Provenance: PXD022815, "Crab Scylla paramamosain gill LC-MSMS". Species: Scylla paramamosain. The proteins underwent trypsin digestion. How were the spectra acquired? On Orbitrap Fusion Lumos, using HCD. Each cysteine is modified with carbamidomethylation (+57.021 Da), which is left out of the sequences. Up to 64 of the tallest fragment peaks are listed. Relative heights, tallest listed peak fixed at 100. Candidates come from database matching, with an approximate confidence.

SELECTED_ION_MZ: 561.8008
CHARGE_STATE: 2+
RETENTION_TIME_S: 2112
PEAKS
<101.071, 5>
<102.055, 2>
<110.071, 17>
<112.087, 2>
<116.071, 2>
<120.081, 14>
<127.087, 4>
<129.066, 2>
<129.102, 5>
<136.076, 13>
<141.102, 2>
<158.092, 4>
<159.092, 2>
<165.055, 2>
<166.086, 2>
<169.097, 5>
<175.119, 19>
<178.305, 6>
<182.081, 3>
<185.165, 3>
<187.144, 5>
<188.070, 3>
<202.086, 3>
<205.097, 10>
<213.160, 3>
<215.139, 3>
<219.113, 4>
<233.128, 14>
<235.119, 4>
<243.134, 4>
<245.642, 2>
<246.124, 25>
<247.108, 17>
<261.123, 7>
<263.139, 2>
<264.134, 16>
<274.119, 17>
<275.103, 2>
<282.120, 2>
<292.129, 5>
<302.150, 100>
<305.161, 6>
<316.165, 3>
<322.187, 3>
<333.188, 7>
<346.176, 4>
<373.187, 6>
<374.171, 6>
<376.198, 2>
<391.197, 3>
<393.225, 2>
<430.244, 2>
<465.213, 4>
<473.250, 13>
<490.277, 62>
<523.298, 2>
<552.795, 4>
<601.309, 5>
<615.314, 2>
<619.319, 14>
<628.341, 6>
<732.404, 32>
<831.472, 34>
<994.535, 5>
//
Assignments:
y1	175.119
y2	322.187
y3	393.225
y4	490.277
y4++	245.642
y5	619.319
y6	732.404
y7	831.472
y8	994.535
b2	292.129
b3	391.197
y1-NH3	158.092
y2-NH3	305.161
y3-NH3	376.198
y4-NH3	473.250
y5-H2O	601.309
b2-H2O	274.119
b2-NH3	275.103
b3-H2O	373.187
b3-NH3	374.171
b5-H2O	615.314
a1	101.071
a2	264.134
precursor-H2O++	552.795
int PA-CO	141.102
int PA	169.097
int VL-CO	185.165
int VL	213.160
int LE-CO	215.139
int AF	219.113
int LE	243.134
int YV	263.139
int PAF	316.165
imm E	102.055
imm R-NH3	112.087
imm F	120.081
imm Y	136.076
Assignment: QYVLEPAFR - 99%
Molecular formula: C53H79N13O14; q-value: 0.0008; Specificity: one end was not made by the enzyme